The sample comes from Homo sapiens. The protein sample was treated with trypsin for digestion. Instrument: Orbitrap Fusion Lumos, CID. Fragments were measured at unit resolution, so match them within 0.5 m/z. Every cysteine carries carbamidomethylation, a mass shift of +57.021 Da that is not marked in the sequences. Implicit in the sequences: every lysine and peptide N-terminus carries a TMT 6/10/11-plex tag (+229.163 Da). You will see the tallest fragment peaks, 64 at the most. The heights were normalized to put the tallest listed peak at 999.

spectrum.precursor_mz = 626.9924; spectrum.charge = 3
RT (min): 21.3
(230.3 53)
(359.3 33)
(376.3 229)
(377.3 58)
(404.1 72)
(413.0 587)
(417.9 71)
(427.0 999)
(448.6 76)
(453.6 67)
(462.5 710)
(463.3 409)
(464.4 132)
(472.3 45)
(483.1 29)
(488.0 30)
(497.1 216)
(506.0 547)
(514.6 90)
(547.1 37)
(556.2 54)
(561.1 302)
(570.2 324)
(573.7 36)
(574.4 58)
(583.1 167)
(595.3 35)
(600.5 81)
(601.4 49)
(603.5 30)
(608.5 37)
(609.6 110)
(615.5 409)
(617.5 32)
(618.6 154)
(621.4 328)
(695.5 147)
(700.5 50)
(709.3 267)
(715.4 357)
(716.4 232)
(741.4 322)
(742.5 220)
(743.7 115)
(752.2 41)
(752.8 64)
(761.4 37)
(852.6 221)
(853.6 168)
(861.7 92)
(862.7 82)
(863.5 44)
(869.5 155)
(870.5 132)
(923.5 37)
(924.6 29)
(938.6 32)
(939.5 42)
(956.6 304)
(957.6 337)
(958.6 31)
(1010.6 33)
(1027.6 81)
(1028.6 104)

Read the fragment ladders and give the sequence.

The precursor's neutral mass is 1877.955 Da, given m/z 626.9924 and charge 3+.

y series | from C-terminus | start H2O + H+ (19.018):
y1 376.3: +357.3 = K(+229.16)
y2 463.3: +87.0 = S
y4 741.4: +278.1 = tentatively D + Y, or F + M, or M + M(+15.99), order unknown
y5 869.5: +128.1 = Q
y6 956.6: +87.1 = S
y7 1027.6: +71.0 = A
Whole peptide (MH+) minus the last y ion: 851.4 = a gap that this step does not resolve

b ladder as read from the N-terminus, with a proton (1.007) as the base:
b2 472.3: +471.3 = tentatively E + L/I, or N + Q, after taking off the terminal +229.16, order unknown
b3 600.5: +128.2 = Q
b4 715.4: +114.9 = D
b5 852.6: +137.2 = H
b6 923.5: +70.9 = A
b7 1010.6: +87.1 = S

Putting the steps together: (471.3 Da)QDHASQ(278.1 Da)SK. This is not a full sequence.

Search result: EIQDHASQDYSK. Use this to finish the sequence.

471.3 = (+229.16)-EI (calculated 471.290)
278.1 = DY (calculated 278.090)
Total: 1877.953 Da calculated, 1877.955 Da from the precursor.

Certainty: confident, 99%
Interpreted peaks: 427.0 is b(5)++ | 462.5 is b(6)++ | 506.0 is b(7)++ | 463.3 is y(2) | 715.4 is b(4) | 621.4 is p-H2O+++ | 570.2 is b(8)++ | 741.4 is y(4) | 956.6 is y(6) | 376.3 is y(1) | 852.6 is b(5) | 583.1 is y(8)++ | 869.5 is y(5) | 695.5 is y(10)-H2O++ | 464.4 is y(2) isotope | 514.6 is y(7)++ | 600.5 is b(3) | 1027.6 is y(7) | 377.3 is y(1) isotope | 472.3 is b(2) | 939.5 is y(6)-NH3 | 923.5 is b(6) | 608.5 is y(3)-H2O | 1010.6 is b(7) | 938.6 is y(6)-H2O